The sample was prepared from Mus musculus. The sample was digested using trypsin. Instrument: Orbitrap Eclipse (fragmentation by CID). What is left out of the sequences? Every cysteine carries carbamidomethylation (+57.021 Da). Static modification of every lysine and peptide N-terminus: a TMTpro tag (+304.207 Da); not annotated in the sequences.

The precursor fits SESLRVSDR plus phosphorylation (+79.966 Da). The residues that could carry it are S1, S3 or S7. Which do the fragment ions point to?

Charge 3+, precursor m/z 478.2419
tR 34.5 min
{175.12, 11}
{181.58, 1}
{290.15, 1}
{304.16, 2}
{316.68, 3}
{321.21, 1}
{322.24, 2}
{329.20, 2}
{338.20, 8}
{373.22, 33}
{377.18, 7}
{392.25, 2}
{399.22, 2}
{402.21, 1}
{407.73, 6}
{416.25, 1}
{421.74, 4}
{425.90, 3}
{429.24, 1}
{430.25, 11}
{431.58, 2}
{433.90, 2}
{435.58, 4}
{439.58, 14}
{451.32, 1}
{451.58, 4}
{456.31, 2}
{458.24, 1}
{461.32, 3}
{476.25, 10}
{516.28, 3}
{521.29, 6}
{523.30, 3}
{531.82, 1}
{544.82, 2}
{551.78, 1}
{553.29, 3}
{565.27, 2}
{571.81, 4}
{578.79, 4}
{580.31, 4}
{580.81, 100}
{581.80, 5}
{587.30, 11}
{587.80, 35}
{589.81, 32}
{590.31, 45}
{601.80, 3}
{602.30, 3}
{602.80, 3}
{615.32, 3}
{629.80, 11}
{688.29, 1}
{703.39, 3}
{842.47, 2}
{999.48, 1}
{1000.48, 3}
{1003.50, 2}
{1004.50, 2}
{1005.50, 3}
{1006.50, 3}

Site assignment: S3 (SES(+79.97)LRVSDR). The ions b(1) at 392.25 and b(2) at 521.29 fit S3 and not S1. On the basis of y(6)(2+) at 373.22, y(3) at 377.18 and y(4) at 476.25, the site that fits is S3, not S7.

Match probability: 99%
Peak annotations: 175.12 [y(1)] | 290.15 [y(2)] | 316.68 [y(5)(2+)] | 373.22 [y(6)(2+)] | 377.18 [y(3)] | 392.25 [b(1)] | 407.73 [y(7)-H3PO4(2+)] | 430.25 [b(5)-H3PO4(2+)] | 458.24 [y(4)-H2O] | 476.25 [y(4)] | 521.29 [b(2)] | 523.30 [b(7)-H3PO4(2+)] | 580.81 [b(8)-H3PO4(2+)] | 590.31 [b(3)-H3PO4] | 615.32 [y(5)-NH3] | 629.80 [b(8)(2+)] | 688.29 [b(3)] | 703.39 [b(4)-H3PO4]